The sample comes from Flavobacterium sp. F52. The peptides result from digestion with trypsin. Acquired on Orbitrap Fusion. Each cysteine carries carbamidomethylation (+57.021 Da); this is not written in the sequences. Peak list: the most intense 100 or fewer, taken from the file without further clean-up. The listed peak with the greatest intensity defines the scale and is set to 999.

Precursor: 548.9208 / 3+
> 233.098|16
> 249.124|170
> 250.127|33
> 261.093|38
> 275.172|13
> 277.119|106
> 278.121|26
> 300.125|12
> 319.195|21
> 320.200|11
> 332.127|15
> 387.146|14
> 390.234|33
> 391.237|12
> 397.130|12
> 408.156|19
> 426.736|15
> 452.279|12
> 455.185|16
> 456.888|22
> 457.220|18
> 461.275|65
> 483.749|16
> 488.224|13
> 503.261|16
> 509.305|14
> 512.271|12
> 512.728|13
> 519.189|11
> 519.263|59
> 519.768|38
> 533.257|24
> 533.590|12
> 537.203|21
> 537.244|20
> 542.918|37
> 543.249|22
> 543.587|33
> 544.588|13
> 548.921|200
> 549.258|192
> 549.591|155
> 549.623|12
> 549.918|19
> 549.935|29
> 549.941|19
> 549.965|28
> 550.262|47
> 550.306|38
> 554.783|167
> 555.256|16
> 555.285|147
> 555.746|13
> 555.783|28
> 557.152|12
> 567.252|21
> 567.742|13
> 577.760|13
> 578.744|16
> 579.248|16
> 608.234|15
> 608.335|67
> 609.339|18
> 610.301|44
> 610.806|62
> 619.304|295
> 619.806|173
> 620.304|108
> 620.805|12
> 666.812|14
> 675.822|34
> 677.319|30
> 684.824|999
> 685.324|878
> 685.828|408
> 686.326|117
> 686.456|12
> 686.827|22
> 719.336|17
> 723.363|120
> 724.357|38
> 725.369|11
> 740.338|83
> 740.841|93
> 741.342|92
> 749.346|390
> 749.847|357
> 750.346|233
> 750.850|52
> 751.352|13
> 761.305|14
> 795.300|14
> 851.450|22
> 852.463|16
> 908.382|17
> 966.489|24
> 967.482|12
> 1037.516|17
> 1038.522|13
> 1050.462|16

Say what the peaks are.
319.20	y3
390.23	y4
461.28	y5
608.34	y6
723.36	y7
851.45	y8
966.49	y9
483.75	y9²⁺
1037.52	y10
519.26	y10²⁺
554.78	y11²⁺
619.30	y12²⁺
684.82	y13²⁺
456.89	y13³⁺
749.35	y14²⁺
277.12	b2
408.16	b3
537.20	b4
608.23	b5
610.30	y12-H2O²⁺
675.82	y13-H2O²⁺
740.34	y14-H2O²⁺
740.84	y14-NH3²⁺
519.19	b4-H2O
249.12	a2
542.92	p-H2O³⁺
548.92	p³⁺
332.13	internal MEA
250.13	a2+i
278.12	b2+i
391.24	y4+i
457.22	y13³⁺+i
519.77	y10²⁺+i
543.25	p-H2O³⁺+i
543.59	p-H2O³⁺+2i
549.26	p³⁺+i
549.59	p³⁺+2i
555.29	y11²⁺+i
555.78	y11²⁺+2i
609.34	y6+i
610.81	y12-H2O²⁺+i
619.81	y12²⁺+i
620.30	y12²⁺+2i
620.81	y12²⁺+3i
685.32	y13²⁺+i
685.83	y13²⁺+2i
686.33	y13²⁺+3i
741.34	y14-NH3²⁺+i
749.85	y14²⁺+i
750.35	y14²⁺+2i
750.85	y14²⁺+3i
1038.52	y10+i

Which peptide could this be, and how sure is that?
FEMEAADKDFAATAK
Match confidence: very high